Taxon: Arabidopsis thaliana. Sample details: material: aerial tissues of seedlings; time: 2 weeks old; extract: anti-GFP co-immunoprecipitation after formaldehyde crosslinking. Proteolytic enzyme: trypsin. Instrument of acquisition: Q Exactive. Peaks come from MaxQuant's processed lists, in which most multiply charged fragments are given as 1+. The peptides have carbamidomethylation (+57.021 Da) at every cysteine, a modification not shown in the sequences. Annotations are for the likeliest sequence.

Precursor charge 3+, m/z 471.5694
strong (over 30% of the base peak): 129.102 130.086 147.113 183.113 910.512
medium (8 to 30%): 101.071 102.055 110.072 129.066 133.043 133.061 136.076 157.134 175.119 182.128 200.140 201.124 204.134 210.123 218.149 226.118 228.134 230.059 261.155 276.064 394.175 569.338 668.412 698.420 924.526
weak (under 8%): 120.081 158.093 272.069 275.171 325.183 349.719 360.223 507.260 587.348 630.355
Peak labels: y1 +K (147.11), y2 +A (218.15), y6^2 (349.72), y8 +PD (910.51), y1-H2O (129.10), y1-NH3 (130.09), y2-H2O (200.14), a2 (201.12), immonium C(cam) (133.04)
Best candidate: LDCNPDNRPLAK - probable, 90%
Modifications: only the fixed ones
Formula: C58H97N19O20S
Calculated mass: 1411.6878 Da